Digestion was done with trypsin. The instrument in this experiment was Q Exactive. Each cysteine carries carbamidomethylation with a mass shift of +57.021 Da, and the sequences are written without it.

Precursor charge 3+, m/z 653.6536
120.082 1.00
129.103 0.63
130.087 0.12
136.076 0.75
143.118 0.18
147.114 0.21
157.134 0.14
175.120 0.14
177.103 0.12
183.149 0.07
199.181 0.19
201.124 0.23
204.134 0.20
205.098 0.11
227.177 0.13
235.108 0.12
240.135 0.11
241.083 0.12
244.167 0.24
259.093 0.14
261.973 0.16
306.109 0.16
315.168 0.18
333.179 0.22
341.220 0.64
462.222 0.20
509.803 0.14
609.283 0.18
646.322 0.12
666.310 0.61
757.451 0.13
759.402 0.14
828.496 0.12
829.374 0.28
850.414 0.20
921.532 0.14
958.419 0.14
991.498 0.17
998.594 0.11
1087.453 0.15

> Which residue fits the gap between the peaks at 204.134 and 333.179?
Difference 129.045, in line with glutamate (E) (residue mass 129.043).

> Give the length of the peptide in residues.
Length: 17 residues.

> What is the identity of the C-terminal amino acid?
The residue is lysine (K).

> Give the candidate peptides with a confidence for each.
ILAEQFGIEEYGFEEGK
Match probability: 0.99

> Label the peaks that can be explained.
- imm F, 120.082
- y1-18, 129.103
- y1-17, 130.087
- imm Y, 136.076
- y1, 147.114
- internal-FG-28, 177.103
- a2, 199.181
- y2, 204.134
- internal-FG, 205.098
- b2, 227.177
- internal-EE-18, 241.083
- internal-EE, 259.093
- y3-18, 315.168
- y3, 333.179
- y4, 462.222
- y5, 609.283
- y6, 666.310
- b7, 759.402
- y7, 829.374
- y8, 958.419
- y9, 1087.453

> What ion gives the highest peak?
mz=120.082; ion=imm F; description=the immonium ion of phenylalanine

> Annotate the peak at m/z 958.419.
m/z: 958.419 | Ion: y8 | Description: the last 8 residues (EYGFEEGK), charge 1+

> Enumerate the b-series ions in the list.
b2 and b7.

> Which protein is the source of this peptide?
3-oxo-Delta(4,5)-steroid 5-beta-reductase (VEP1, Q9STX2), residues 289 to 305; the same sequence is also encoded elsewhere (other genes: 2).